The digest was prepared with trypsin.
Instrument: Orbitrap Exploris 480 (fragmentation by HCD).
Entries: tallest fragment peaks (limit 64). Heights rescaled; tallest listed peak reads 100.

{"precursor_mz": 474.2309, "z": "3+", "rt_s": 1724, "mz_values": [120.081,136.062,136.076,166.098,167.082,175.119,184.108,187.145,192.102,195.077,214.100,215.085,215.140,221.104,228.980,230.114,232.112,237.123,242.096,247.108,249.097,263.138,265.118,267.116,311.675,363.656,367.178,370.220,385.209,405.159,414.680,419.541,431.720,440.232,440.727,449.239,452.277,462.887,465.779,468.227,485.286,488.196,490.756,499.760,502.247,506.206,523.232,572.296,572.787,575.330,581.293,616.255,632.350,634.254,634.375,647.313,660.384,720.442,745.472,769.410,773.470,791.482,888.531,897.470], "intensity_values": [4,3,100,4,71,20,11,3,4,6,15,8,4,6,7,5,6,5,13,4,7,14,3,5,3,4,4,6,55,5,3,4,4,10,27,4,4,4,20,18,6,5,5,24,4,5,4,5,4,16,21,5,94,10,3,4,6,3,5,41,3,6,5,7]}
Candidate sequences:
1) QMYTQHGGVRPF (confidence 0.99)
Modified residues: none | Formula: C63H93N19O17S | Share of listed intensity explained: 61% | Cleavages seen: 7 of 11 | Precursor neutral mass: 1419.671 Da | Cleavage: one end was not made by the enzyme | Order not shown by the fragments: Q1-M2, G8-R10, P11-F12
Assigned peaks:
120.081	imm(F)
136.076	imm(Y)
230.114	int. TQ
232.112	a(2)
237.123	int. YT-28
242.096	b(2)-18
247.108	int. YT-18
263.138	y(2)
265.118	int. YT
370.220	int. GGVR
385.209	y(7)^2
405.159	b(3)-18
414.680	b(7)-18^2
440.727	y(8)-17^2
449.239	y(8)^2
468.227	precursor-18^3
490.756	y(9)-18^2
499.760	y(9)^2
506.206	b(4)-18
575.330	y(5)
581.293	y(10)^2
632.350	y(6)
769.410	y(7)
897.470	y(8)